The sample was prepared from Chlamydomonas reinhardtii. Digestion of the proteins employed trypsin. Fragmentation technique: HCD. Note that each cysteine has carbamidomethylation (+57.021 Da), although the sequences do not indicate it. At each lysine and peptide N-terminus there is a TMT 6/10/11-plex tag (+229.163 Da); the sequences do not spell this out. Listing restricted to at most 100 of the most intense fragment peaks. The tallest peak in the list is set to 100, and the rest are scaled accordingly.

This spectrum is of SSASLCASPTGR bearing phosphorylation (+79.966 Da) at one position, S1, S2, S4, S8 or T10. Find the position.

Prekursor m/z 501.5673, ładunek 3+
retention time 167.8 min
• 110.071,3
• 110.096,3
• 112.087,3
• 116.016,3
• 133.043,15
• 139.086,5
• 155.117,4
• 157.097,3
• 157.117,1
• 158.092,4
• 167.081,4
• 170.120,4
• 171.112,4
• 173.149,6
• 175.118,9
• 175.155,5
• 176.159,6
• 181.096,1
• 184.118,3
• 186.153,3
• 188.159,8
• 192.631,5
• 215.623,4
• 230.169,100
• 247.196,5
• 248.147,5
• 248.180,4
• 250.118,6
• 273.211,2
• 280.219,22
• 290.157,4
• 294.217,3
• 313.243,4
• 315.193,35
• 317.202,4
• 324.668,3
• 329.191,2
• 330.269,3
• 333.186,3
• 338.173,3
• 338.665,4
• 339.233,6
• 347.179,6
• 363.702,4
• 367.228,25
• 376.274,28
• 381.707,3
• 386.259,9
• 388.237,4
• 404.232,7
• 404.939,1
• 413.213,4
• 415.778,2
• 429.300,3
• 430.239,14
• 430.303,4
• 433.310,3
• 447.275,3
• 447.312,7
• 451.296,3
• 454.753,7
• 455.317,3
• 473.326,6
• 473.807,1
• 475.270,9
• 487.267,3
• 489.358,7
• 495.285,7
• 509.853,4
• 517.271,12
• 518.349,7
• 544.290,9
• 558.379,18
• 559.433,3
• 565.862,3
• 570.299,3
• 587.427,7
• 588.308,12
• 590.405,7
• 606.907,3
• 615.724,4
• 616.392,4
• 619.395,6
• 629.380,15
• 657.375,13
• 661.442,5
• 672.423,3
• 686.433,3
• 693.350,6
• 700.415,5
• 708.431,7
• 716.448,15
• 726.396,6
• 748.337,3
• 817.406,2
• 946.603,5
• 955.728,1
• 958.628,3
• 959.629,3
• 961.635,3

When tested against b(2)+ at 404.232 and b(3)+ at 475.270, the placement at S4 holds and the placement at S2 does not. The assignment to S4 agrees with b(1)+ at 317.202, b(2)+ at 404.232 and b(3)+ at 475.270, while the assignment to S1 does not. A modification at S4 accounts for y(5)+ at 517.271, y(6)+ at 588.308 and y(7)+ at 748.337, whereas one at S8 does not. Localized to S4: SSAS[+79.9663]LCASPTGR.

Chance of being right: 99%
Peaks accounted for: 112.087 (immonium R-NH3); 133.043 (immonium C(cam)); 158.092 (y(1)-NH3+); 175.118 (y(1)+); 215.623 (y(4)++); 230.169 (tag ion); 317.202 (b(1)+); 333.186 (y(3)+); 404.232 (b(2)+); 413.213 (y(4)-NH3+); 430.239 (y(4)+); 447.275 (a(3)+); 475.270 (b(3)+); 517.271 (y(5)+); 544.290 (b(4)-H3PO4+); 570.299 (y(6)-H2O+); 588.308 (y(6)+); 657.375 (b(5)-H3PO4+); 748.337 (y(7)+); 817.406 (b(6)-H3PO4+)